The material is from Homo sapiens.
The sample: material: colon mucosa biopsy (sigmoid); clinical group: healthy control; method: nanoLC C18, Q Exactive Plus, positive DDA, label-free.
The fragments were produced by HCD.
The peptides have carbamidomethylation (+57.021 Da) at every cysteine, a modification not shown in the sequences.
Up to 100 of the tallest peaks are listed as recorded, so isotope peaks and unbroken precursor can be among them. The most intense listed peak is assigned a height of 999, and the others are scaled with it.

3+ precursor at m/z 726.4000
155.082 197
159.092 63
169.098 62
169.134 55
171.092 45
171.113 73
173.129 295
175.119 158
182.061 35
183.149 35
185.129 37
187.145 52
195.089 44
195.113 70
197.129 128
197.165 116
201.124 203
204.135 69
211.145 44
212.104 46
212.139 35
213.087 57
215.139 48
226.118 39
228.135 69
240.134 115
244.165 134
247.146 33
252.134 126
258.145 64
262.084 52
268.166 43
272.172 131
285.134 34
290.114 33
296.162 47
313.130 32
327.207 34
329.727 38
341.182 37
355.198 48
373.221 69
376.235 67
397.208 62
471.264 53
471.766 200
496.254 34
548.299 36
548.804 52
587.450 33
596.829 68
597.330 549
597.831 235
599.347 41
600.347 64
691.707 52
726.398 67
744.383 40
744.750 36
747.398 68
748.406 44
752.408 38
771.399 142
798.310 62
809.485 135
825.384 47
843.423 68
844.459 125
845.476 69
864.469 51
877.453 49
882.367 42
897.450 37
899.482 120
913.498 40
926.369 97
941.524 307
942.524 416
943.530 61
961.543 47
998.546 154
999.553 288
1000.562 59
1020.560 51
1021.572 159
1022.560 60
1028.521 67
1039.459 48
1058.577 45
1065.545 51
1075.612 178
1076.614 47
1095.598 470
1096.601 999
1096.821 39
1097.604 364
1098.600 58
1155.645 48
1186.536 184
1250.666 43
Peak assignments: 175.12 y1+ +R, 272.17 y2+ +P, 373.22 y3+ +T, 600.35 y5+ +NI, 941.52 y8+ +PPF, 471.26 y8++, 998.55 y9+ +G, 1095.60 y10+ +P, 548.30 y10++, 596.83 y11++ +P, 726.40 prec+++
Possible peptides: {"[+42.0106]-VDVFPKSLGPPGPPFNITPR": "fairly high"}
Chemical formula: C103H157N25O27
Error: +4.6 ppm
Intensity explained: 15%
Backbone bonds with an ion: 8 of 19
Protein: Myoferlin (MYOF, Q9NZM1)
Position in protein: 1764-1783
Protein's organism: Homo sapiens
Precursor neutral mass: 2176.178 Da
Order taken from the database: V1-G9, P13-F15, N16-I17